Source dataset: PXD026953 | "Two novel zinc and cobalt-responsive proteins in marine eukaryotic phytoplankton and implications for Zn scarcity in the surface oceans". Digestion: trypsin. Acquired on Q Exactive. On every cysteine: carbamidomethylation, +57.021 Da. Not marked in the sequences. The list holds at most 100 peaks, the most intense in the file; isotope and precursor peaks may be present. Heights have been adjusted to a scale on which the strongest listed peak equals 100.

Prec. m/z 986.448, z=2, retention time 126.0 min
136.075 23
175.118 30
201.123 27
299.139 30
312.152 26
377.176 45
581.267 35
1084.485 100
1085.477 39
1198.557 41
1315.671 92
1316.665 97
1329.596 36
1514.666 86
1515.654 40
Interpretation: VTEQGEMINQNFGFSDR
Estimated confidence: 90%
PTMs: none | Elemental formula: C83H126N24O30S | Theoretical neutral mass: 1970.8792 Da | Bonds covered: 6 of 16 | Precursor neutral mass: 1970.881 Da | Order not shown by the fragments: V1-T2, E3-Q4, G5-I8, N9-F12, G13-F14, S15-D16
What each peak is: 175.12 (y1), 377.18 (y3), 581.27 (y5), 1084.49 (y9), 1514.67 (y13), 201.12 (b2), 312.15 (b3-H2O)